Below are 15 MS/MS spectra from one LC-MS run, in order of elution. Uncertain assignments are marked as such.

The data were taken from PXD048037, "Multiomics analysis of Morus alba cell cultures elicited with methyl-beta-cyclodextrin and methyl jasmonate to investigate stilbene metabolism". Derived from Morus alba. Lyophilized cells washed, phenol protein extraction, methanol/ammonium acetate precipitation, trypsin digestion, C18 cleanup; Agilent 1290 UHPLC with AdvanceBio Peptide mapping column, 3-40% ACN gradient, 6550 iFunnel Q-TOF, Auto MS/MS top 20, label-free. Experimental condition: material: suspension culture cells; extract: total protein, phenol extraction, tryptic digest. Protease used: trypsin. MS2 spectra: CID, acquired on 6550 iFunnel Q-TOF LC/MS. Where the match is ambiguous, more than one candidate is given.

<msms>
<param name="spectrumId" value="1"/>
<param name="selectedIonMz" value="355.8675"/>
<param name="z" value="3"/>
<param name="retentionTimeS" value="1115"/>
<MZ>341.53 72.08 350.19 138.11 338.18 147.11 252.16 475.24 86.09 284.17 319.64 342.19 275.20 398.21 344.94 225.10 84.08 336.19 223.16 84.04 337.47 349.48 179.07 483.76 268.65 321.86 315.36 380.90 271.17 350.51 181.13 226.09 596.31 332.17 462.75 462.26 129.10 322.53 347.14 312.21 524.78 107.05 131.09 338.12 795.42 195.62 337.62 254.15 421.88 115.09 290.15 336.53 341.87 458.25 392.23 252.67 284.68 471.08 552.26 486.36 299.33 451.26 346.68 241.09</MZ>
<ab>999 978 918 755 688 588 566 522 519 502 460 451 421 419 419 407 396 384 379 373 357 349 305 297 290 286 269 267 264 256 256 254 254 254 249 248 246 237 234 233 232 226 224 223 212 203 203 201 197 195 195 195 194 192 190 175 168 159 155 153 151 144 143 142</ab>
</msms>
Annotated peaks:
147.11 y1 +K
275.20 y2 +K
138.11 y2^2
195.62 y3^2 +D
252.16 y4^2 +L
795.42 y6 +YE
398.21 y6^2
483.76 y7^2 +K[Carbamyl]
271.17 b2 +VK[Carbamyl]
475.24 y7-NH3^2
254.15 b2-NH3
350.19 precursor-NH3^3
72.08 imm(V)
84.08 imm(K-NH3)
86.09 imm(L/I)
Proposed sequence: VK[Carbamyl]YELDKK
Confidence: highly likely
Modifications: carbamylation on K2 | Molecular formula: C48H80N12O15 | Precursor error: -5.6 ppm | Measured neutral mass: 1064.581 Da

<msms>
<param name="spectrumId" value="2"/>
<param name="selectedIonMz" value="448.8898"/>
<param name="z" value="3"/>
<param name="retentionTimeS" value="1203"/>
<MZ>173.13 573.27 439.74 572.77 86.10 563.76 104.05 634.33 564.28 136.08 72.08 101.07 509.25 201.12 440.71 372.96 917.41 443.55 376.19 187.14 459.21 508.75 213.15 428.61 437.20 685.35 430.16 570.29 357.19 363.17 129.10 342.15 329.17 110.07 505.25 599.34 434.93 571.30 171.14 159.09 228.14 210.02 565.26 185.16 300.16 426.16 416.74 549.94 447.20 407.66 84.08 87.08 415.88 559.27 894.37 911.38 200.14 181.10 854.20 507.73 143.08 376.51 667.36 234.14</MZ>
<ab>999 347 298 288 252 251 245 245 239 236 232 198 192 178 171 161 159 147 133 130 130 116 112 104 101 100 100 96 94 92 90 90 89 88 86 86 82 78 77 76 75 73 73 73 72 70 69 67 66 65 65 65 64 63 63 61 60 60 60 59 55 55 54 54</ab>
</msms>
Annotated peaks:
234.14 y2 +SK
329.17 y6^2
917.41 y8 +ME
459.21 y8^2
508.75 y9^2 +V
572.77 y10^2 +Q
563.76 y10-H2O^2
173.13 a2
72.08 imm(V)
86.10 imm(L/I)
101.07 imm(Q)
104.05 imm(M)
110.07 imm(H)
573.27 y10^2 isotope
Proposed sequence: SLQVMESHQASK
Confidence: about even
Measured neutral mass: 1343.648 Da

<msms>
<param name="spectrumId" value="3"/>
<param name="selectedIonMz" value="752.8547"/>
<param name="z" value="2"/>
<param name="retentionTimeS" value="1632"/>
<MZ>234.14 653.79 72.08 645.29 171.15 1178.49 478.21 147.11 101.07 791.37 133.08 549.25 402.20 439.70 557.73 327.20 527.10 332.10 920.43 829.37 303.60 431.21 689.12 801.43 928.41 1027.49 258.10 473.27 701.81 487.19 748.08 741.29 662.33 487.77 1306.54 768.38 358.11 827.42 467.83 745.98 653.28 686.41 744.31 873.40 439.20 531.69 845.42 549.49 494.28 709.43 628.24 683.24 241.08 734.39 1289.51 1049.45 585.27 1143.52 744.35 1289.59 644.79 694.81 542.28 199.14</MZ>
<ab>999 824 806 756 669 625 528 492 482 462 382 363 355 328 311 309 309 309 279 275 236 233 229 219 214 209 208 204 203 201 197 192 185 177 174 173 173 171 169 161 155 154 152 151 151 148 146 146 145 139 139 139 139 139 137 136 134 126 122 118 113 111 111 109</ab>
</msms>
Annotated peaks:
147.11 y1 +K
234.14 y2 +S
478.21 y4 +DE
549.25 y5 +A
791.37 y7 +E[Methyl]V
920.43 y8 +E
1049.45 y9 +E
1178.49 y10 +E
1306.54 y11 +Q
653.79 y11^2
199.14 b2 +VV
327.20 b3 +Q
585.27 b5 +EE
1027.49 b9
1289.51 y11-NH3
644.79 y11-H2O^2
694.81 y12-NH3^2
171.15 a2
744.35 precursor-NH3^2
332.10 int. DES
72.08 imm(V)
101.07 imm(Q)
Proposed sequence: VVQEEEE[Methyl]VADESK
Confidence: about even
Measured neutral mass: 1503.695 Da

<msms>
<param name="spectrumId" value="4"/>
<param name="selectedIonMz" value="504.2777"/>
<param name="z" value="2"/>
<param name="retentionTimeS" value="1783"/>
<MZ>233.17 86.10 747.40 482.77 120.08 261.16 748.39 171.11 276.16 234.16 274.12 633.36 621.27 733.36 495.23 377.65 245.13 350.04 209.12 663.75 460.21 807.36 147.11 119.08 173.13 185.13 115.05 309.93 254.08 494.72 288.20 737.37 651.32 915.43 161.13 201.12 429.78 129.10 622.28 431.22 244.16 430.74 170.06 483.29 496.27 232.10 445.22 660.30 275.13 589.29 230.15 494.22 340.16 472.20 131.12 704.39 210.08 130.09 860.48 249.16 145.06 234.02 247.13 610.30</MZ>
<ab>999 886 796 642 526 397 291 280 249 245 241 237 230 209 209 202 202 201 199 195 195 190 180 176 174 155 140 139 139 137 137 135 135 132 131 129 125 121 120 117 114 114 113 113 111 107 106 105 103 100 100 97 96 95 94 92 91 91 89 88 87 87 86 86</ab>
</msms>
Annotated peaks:
147.11 y1 +K
633.36 y5
747.40 y6 +N
860.48 y7 +L
261.16 b2 +FL
431.22 b7^2
130.09 y1-NH3
230.15 y2-H2O
233.17 a2
86.10 imm(L/I)
120.08 imm(F)
Proposed sequence: FLNDK[Carbamyl]VTK
Confidence: highly likely
Modifications: carbamylation on K5 | Molecular formula: C45H74N12O14 | Precursor error: -3.9 ppm | Measured neutral mass: 1006.541 Da

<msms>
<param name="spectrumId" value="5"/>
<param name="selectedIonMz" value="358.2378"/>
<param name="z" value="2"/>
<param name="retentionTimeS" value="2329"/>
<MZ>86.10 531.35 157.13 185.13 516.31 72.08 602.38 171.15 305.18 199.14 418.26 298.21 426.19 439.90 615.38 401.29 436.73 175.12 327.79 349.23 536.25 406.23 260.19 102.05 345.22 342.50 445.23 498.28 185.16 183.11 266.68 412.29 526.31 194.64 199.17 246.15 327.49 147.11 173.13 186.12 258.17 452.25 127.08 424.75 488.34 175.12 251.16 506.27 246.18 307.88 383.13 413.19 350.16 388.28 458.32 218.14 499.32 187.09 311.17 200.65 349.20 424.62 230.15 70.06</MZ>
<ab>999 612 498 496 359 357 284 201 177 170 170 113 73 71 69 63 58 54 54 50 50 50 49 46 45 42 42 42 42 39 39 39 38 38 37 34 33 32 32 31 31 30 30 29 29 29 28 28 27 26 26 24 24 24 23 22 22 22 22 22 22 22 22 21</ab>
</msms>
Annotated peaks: none
Proposed sequence: no confident match
Measured neutral mass: 714.461 Da

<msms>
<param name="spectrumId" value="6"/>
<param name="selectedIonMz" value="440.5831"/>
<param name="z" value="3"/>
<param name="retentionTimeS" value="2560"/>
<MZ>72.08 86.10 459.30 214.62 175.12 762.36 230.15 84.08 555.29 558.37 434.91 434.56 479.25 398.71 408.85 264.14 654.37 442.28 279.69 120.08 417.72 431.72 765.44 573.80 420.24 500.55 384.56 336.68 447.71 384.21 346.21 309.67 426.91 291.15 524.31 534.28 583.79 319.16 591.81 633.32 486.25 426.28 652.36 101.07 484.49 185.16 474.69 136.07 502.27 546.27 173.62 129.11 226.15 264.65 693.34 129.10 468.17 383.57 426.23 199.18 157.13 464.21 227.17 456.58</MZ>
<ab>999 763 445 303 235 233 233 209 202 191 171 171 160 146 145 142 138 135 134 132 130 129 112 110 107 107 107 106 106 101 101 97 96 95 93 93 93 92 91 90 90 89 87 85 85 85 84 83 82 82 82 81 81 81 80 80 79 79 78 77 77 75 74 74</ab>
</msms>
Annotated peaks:
175.12 y1 +R
346.21 y2 +K[Carbamyl]
173.62 y2^2
459.30 y3 +I
230.15 y3^2
558.37 y4 +V
279.69 y4^2
633.32 b5
762.36 b6 +E
442.28 y3-NH3
479.25 b8-NH3^2
434.91 precursor-NH3^3
486.25 int. KEID
72.08 imm(V)
84.08 imm(K-NH3)
86.10 imm(L/I)
120.08 imm(F)
Proposed sequence: FKEIDEVIK[Carbamyl]R
Confidence: highly likely
Modifications: carbamylation on K9 | Molecular formula: C59H98N16O18 | Precursor error: +2.2 ppm | Measured neutral mass: 1318.727 Da

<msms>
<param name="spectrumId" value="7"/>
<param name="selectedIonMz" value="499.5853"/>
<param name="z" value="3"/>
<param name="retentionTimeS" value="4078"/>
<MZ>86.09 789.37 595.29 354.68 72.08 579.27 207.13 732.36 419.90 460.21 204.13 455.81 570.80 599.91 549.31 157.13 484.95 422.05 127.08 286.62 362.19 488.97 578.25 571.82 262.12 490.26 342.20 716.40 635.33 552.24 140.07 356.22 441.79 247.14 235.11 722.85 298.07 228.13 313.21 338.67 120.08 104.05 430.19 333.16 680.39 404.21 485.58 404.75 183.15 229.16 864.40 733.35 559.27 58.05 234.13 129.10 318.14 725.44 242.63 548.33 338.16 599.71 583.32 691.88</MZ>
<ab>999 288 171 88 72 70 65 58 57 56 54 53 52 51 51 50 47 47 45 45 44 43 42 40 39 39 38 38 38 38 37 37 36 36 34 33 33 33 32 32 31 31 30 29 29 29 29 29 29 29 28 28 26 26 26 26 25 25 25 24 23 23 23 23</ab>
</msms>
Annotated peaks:
204.13 y2 +GK
338.16 y6^2
732.36 y7 +G
789.37 y8 +G
235.11 b2 +YA
595.29 b5 +FNV
129.10 y1-H2O
430.19 y4-NH3
578.25 b5-NH3
228.13 int. LGG
262.12 int. FN
72.08 imm(V)
86.09 imm(L/I)
Proposed sequence: YAFNVLGGLDNEGK
Confidence: more likely than not
Measured neutral mass: 1495.734 Da

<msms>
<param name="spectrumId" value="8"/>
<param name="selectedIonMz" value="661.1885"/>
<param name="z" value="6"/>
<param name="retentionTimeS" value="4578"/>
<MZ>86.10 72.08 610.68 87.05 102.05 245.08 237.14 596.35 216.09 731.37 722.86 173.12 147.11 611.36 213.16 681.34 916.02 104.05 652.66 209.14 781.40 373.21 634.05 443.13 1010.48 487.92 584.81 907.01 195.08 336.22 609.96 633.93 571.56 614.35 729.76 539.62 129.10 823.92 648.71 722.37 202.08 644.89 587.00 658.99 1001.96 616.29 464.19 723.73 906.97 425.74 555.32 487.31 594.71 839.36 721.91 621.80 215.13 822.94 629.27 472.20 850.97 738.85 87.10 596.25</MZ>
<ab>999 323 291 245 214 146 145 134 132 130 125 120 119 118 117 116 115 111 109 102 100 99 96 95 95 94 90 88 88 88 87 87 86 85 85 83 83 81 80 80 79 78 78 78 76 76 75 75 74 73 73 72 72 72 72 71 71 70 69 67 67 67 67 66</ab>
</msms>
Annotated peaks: none
Proposed sequence: no reliable match
Measured neutral mass: 3961.087 Da

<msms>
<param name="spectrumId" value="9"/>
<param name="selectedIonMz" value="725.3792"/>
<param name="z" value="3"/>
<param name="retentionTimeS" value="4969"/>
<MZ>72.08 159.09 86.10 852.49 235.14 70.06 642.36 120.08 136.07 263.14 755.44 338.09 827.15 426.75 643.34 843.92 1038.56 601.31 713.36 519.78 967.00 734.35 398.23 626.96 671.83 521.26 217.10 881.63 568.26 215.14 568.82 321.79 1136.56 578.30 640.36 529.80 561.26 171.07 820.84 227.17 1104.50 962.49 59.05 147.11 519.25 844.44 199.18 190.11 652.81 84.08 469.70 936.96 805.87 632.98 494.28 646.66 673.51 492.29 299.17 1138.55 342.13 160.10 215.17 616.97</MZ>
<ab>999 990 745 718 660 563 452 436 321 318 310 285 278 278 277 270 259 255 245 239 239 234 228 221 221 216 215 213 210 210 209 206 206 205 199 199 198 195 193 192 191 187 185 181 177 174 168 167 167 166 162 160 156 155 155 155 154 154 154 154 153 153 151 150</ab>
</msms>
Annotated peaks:
147.11 y1 +K
642.36 y6
755.44 y7 +L
852.49 y8 +P
426.75 y8^2
1038.56 y9 +W
1136.56 b10
494.28 int. WPLP
70.06 imm(P)
72.08 imm(V)
86.10 imm(L/I)
136.07 imm(Y)
159.09 imm(W)
160.10 imm(W) isotope
Proposed sequence: EIVQGPYEVVWPLPANVNK with a sodium ion in place of a proton (+21.982 Da); the site is not settled
Confidence: about even
Measured neutral mass: 2173.116 Da

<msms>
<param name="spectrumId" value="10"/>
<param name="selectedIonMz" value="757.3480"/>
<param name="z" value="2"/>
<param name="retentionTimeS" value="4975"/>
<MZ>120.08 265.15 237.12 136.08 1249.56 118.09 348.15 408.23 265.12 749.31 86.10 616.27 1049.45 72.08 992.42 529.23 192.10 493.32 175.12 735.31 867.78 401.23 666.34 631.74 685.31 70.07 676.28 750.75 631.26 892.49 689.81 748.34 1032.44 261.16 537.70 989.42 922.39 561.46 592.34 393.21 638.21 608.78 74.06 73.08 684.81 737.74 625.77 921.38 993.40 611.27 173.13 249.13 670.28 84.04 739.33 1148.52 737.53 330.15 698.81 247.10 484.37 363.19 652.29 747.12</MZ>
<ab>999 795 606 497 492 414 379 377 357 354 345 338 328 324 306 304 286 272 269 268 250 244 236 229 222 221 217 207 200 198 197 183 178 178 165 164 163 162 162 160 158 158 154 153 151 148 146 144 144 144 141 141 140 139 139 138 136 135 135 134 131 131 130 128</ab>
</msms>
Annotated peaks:
118.09 y1 +V
265.15 y2 +F
393.21 y3 +Q
1049.45 y8
1148.52 y9 +V
1249.56 y10 +T
265.12 b2 +YT
1032.44 y8-NH3
247.10 b2-H2O
348.15 b3-H2O
989.42 b8-H2O
237.12 a2
748.34 precursor-H2O^2
72.08 imm(V)
74.06 imm(T)
84.04 imm(E-H2O)
86.10 imm(L/I)
120.08 imm(F)
136.08 imm(Y)
Proposed sequence: YTTVDEYLNQFV with a sodium ion in place of a proton (+21.982 Da) (unlocalised)
Confidence: highly likely
Measured neutral mass: 1512.681 Da

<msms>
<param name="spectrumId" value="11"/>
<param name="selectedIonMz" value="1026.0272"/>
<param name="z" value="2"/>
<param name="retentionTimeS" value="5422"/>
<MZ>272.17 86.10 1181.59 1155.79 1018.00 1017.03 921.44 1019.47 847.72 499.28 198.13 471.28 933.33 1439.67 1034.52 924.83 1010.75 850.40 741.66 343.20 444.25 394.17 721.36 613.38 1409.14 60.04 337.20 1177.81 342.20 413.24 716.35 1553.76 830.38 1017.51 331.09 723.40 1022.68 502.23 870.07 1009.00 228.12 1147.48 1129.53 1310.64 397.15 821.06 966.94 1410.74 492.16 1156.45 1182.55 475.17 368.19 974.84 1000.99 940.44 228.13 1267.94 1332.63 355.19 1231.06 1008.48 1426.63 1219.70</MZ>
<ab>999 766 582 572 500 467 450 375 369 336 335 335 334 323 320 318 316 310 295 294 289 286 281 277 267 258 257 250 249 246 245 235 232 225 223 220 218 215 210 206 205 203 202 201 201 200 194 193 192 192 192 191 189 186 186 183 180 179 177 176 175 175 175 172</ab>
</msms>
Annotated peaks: none
Proposed sequence: not identified
Measured neutral mass: 2050.040 Da

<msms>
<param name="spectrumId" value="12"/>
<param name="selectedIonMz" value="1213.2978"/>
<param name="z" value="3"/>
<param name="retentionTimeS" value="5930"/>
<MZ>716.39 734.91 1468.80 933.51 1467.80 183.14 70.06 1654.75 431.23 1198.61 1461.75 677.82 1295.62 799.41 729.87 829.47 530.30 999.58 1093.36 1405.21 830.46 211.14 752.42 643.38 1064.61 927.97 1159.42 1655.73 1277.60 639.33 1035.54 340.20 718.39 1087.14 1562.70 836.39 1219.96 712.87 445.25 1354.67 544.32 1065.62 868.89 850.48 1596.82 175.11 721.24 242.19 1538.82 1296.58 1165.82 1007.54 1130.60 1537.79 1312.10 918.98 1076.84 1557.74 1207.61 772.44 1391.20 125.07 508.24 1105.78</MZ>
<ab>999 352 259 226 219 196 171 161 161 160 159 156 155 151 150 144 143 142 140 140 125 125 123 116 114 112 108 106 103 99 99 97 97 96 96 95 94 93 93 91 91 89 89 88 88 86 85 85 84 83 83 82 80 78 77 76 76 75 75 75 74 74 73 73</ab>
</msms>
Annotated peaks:
716.39 y6
829.47 y7 +L
999.58 y9 +GL
1467.80 y13
1596.82 y14 +E
850.48 b8
1064.61 b10 +TI
712.87 b14^2
927.97 b18^2
933.51 b9-H2O
918.98 b18-H2O^2
242.19 a3
639.33 int. PLEEGL
70.06 imm(P)
1468.80 y13 isotope
Proposed sequence: IVGLHQTTTIGSTDITDTWEPLEEGLLPLETTR via the M+1 peak
Confidence: highly likely
Modifications: none | Molecular formula: C160H258N40O56 | Measured neutral mass: 3636.872 Da (M+1 peak)

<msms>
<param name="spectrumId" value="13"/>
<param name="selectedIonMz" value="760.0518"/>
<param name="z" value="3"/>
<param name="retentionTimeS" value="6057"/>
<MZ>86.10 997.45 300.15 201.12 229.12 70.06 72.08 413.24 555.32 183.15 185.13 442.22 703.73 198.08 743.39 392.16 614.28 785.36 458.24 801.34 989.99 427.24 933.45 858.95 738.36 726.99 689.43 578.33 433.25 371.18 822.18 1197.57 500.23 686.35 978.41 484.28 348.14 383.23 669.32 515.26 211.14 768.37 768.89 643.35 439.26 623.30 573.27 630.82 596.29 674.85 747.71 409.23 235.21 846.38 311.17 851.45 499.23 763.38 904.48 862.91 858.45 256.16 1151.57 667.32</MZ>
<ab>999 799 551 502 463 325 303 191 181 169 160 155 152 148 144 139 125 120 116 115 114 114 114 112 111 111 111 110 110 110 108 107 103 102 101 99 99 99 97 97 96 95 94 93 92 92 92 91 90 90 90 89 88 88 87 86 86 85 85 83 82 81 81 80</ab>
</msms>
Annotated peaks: none
Proposed sequence: unknown
Measured neutral mass: 2277.134 Da

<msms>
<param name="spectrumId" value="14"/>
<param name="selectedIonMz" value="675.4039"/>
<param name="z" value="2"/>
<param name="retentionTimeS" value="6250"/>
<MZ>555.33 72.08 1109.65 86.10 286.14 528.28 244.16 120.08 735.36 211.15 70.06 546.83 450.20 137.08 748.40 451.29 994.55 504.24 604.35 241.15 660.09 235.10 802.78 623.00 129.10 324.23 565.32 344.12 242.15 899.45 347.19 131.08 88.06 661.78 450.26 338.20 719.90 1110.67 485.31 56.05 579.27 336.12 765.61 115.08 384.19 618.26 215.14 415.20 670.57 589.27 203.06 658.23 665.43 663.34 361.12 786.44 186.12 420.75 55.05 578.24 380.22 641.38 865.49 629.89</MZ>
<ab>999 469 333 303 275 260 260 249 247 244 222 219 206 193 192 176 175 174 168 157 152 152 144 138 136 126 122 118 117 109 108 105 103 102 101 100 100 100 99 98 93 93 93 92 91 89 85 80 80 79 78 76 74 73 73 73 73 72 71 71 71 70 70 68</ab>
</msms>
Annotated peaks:
244.16 y2 +PK
485.31 y5 +GAL
786.44 y8 +TEA
450.26 y9^2 +L
1109.65 y11 +PL
555.33 y11^2
241.15 b2 +[Formyl]-LV
338.20 b3 +P
451.29 b4 +L
665.43 b6 +LT
865.49 b8 +EA
129.10 y1-H2O
242.15 int. GAL
324.23 int. PLL
70.06 imm(P)
72.08 imm(V)
86.10 imm(L/I)
Proposed sequence: [Formyl]-LVPLLTEAGALPK
Confidence: highly likely
Modifications: formylation on the N-terminus | Molecular formula: C63H108N14O18 | Precursor error: -2.5 ppm | Measured neutral mass: 1348.793 Da

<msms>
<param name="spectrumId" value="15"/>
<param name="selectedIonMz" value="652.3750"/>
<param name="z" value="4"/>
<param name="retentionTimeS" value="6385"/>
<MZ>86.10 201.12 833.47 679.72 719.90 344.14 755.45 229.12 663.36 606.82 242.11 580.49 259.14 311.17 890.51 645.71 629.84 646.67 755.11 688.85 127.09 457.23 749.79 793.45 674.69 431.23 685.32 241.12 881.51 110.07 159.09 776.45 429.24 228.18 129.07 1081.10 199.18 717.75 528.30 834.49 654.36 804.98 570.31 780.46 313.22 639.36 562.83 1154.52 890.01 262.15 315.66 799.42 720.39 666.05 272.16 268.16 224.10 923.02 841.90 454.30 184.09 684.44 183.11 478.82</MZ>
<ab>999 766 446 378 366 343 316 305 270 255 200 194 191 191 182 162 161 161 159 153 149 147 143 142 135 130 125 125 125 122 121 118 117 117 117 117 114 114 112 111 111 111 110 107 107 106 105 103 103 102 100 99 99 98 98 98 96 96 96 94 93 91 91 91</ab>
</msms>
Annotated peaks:
606.82 y11^2
663.36 y12^2 +I
719.90 y13^2 +L
776.45 y14^2 +L
833.47 y16^2 +GG
890.01 y17^2 +L
679.72 y19^3 +SK[Carbamyl]
755.11 y21^3 +LI
793.45 y22^3 +D
229.12 b2 +DL
344.14 b3 +D
457.23 b4 +L
570.31 b5 +I
528.30 b10^2
654.36 y12-H2O^2
201.12 a2
429.24 a4
259.14 int. SK[Carbamyl]
86.10 imm(L/I)
110.07 imm(H)
755.45 y21^3 isotope
890.51 y17^2 isotope
Proposed sequence: DLDLISK[Carbamyl]LGGLLISRPVDSSLSHK
Confidence: about even
Measured neutral mass: 2605.471 Da